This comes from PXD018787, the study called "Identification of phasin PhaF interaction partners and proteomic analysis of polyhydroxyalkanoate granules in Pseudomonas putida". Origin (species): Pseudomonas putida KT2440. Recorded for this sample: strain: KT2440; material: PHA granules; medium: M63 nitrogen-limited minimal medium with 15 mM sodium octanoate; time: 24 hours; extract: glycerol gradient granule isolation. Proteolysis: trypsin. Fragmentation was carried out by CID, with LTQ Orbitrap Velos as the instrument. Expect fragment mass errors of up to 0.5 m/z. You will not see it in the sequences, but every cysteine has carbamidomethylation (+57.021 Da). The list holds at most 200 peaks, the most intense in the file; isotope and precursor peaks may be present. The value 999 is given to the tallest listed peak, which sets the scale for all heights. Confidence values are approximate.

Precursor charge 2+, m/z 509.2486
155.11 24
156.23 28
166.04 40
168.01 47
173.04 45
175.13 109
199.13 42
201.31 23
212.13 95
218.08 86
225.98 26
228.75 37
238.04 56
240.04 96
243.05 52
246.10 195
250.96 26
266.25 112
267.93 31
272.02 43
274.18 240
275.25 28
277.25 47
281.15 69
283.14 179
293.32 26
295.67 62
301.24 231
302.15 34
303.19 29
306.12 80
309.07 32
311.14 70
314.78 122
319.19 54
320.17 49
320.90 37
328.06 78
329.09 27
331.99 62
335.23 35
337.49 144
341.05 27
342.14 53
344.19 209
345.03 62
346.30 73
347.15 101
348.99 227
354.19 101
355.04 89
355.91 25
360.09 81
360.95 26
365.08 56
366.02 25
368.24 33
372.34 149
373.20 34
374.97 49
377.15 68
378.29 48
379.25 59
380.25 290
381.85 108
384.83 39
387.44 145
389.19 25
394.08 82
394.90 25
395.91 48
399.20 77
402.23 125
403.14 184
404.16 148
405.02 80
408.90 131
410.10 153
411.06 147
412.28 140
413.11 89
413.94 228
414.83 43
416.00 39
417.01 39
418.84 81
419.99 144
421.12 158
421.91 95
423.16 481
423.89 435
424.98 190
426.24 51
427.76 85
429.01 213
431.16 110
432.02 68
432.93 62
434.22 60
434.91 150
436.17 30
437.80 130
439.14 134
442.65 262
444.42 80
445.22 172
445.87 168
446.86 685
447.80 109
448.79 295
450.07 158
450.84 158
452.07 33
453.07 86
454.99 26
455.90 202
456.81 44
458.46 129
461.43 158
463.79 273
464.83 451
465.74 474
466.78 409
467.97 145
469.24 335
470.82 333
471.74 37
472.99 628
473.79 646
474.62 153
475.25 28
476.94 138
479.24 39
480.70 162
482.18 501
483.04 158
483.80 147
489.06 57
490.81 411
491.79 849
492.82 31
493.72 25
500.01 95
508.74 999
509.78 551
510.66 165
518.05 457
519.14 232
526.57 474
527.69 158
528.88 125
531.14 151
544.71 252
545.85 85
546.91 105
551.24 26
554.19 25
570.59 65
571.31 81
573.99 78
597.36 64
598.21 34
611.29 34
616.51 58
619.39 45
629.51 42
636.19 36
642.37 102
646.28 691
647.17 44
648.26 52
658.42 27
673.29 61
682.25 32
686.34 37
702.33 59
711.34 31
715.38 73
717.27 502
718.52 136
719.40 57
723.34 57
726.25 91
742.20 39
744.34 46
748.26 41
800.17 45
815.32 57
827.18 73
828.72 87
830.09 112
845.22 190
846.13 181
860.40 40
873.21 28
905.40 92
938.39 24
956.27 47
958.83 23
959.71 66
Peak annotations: 175.13 -> y1; 274.18 -> y2; 403.14 -> y3; 518.05 -> y4; 646.28 -> y5; 717.27 -> y6; 845.22 -> y7; 423.16 -> y7²⁺; 473.79 -> y8²⁺; 173.04 -> b2; 301.24 -> b3; 744.34 -> b7; 155.11 -> b2-H2O; 283.14 -> b3-H2O; 354.19 -> b4-H2O; 482.18 -> b5-H2O; 726.25 -> b7-H2O; 483.04 -> b5-H2O M+1; 647.17 -> y5 M+1
Likeliest peptide: ATQAQDEVR [0.99]
Chemical formula: C40H68N14O17
Theoretical neutral mass: 1016.4887 Da
Share of listed intensity explained: 19%
Bond coverage: 8 of 8
Taxon: Pseudomonas putida
Observed mass: 1016.483 Da
Residues whose order the peaks leave open: none